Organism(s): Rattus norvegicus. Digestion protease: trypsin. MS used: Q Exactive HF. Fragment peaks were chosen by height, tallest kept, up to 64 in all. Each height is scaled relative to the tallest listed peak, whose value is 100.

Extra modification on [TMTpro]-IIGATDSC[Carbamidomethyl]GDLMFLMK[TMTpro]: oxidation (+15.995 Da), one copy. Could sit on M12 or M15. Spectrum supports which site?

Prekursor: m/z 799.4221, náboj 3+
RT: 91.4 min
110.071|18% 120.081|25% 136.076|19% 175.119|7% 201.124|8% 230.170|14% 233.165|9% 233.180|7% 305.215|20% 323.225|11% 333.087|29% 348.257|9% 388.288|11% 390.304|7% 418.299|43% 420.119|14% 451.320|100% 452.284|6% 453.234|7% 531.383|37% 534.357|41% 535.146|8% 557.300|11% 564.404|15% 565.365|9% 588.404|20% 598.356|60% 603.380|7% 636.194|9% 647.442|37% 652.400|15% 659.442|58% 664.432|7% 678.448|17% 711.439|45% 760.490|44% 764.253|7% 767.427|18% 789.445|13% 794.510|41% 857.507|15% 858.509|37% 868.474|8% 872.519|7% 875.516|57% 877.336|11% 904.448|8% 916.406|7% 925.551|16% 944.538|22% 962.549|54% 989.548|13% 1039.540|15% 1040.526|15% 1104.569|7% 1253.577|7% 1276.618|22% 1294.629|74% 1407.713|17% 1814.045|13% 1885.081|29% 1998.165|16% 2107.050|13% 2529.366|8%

[TMTpro]-IIGATDSC[Carbamidomethyl]GDLMFLM[Oxidation]K[TMTpro], with M15 as the site. There is a fit between y2 at 598.356, y3 at 711.439 and y4 at 858.509 and M15, and none between y2 at 598.356, y3 at 711.439 and y4 at 858.509 and M12.

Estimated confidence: confident
Matched peaks: 120.081 Imm-F, 305.215 intact tag, 333.087 int C[Carbamidomethyl]GD, 390.304 a1, 418.299 b1, 420.119 int DSC[Carbamidomethyl]G, 451.320 y1, 531.383 b2, 534.357 y2-CH4SO, 588.404 b3, 598.356 y2, 647.442 y3-CH4SO, 659.442 b4, 711.439 y3, 760.490 b5, 794.510 y4-CH4SO, 857.507 b6-H2O, 858.509 y4, 875.516 b6, 925.551 y5-CH4SO, 944.538 b7-H2O, 962.549 b7, 989.548 y5, 1104.569 b8-H2O, 1276.618 b10-H2O, 1294.629 b10, 1407.713 b11